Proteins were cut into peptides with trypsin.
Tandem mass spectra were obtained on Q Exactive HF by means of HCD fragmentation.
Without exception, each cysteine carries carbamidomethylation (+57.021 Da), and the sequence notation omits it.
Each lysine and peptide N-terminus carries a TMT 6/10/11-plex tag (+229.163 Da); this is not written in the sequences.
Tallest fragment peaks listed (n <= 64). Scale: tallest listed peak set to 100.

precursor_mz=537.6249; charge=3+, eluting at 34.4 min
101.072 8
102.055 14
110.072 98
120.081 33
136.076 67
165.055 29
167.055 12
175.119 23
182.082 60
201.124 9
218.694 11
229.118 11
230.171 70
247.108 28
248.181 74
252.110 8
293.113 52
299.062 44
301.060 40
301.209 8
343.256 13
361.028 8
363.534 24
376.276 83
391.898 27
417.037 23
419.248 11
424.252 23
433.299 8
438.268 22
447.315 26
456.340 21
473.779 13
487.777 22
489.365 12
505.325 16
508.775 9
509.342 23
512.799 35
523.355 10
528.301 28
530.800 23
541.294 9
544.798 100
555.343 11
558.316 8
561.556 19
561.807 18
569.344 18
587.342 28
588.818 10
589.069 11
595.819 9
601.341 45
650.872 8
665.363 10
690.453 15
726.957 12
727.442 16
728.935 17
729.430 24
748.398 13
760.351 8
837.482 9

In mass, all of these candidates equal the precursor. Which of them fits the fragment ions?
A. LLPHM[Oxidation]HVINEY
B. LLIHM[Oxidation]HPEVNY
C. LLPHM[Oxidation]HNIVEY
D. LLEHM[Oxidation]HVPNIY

(C)

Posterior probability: 98%
Fragment annotation: 544.798 (b7²⁺), 110.072 (H immonium), 230.171 (whole tag), 136.076 (Y immonium), 182.082 (y1), 293.113 (y2-H2O), 601.341 (b8²⁺), 487.777 (b6²⁺), 456.340 (b2), 690.453 (b4), 102.055 (E immonium), 343.256 (b1), 419.248 (b5²⁺), 837.482 (b5), 650.872 (b9²⁺)